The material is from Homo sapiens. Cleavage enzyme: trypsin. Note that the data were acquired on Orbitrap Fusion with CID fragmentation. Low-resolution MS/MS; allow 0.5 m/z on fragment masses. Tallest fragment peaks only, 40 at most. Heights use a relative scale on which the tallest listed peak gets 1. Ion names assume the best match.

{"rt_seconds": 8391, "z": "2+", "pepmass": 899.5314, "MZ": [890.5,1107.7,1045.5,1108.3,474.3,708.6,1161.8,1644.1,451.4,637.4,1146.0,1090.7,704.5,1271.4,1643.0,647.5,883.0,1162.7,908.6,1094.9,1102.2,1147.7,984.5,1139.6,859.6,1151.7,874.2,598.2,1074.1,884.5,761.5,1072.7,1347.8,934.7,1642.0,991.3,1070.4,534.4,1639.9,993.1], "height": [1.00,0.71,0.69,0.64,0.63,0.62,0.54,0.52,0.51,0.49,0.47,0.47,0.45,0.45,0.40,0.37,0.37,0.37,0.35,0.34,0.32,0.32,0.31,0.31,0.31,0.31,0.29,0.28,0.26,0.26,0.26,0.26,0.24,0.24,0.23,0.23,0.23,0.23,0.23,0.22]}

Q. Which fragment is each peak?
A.
  451.4 y1 +K(+304.21)
  637.4 y2 +W
  708.6 y3 +A
  908.6 y5 +TV
  1094.9 y6 +W
  1151.7 y7 +G
  534.4 b3 +(+304.21)-GTA
  647.5 b4 +L
  704.5 b5 +G
  1090.7 b8 +WTV
  1161.8 b9 +A
  1347.8 b10 +W
  1072.7 b8-H2O
  1162.7 b9+i

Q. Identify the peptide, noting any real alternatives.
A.
  (+304.21)-GTALGWTVAWK(+304.21) (prob. 0.99)